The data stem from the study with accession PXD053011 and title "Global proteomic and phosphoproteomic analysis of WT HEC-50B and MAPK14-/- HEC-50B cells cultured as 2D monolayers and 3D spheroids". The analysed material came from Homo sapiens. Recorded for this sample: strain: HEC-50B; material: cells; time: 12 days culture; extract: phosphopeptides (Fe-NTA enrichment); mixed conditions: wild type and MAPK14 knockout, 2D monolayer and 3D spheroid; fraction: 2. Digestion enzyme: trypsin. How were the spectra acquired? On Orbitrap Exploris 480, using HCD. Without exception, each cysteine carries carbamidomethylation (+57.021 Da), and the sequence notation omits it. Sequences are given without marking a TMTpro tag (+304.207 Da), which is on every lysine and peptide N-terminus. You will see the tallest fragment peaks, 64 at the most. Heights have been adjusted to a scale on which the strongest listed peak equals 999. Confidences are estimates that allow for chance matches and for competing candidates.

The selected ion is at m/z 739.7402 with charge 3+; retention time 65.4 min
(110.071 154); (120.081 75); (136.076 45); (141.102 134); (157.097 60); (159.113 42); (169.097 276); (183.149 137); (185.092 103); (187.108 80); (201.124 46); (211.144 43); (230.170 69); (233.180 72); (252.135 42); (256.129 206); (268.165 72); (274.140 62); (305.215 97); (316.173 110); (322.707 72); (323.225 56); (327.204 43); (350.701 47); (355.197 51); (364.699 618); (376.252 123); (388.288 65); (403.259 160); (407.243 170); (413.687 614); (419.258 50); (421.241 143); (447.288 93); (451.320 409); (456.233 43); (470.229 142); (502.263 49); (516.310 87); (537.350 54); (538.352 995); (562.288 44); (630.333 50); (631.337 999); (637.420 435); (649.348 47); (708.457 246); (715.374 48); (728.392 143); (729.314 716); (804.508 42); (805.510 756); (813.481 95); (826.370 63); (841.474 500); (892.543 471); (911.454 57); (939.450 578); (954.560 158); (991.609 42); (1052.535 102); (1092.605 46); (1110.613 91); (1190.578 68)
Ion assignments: internal-PA-CO (141.102) | internal-SP-CO (157.097) | internal-SV-CO (159.113) | internal-PA (169.097) | internal-PL-CO (183.149) | internal-SP (185.092) | internal-SV (187.108) | internal-LS (201.124) | internal-PL (211.144) | internal-SPA (256.129) | internal-PAV (268.165) | internal-SSV (274.140) | tag ion (305.215) | internal-VSPA (355.197) | b1 (376.252) | y5²⁺ (403.259) | b2 (447.288) | y1 (451.320) | b3-H3PO4 (516.310) | y2 (538.352) | b4-H3PO4 (631.337) | y3 (637.420) | y4 (708.457) | b5-H3PO4 (728.392) | b4 (729.314) | y5 (805.510) | b5 (826.370) | b6-H3PO4 (841.474) | y6 (892.543) | a6 (911.454) | b6 (939.450) | b7-H3PO4 (954.560) | y7 (991.609) | b7 (1052.535)
Assignment: AAS[Phospho]DPLLSSVSPAVSK
Confidence in the match: very high
Elemental formula: C82[13C]14H164N19[15N]4O33P | Matched intensity: 72% | Bond coverage: 13 of 15 | From protein: Transcription factor E3 (TFE3, P19532) | Protein's organism: Homo sapiens | Observed mass: 2216.199 Da | Stretches of unproven order: S3-D4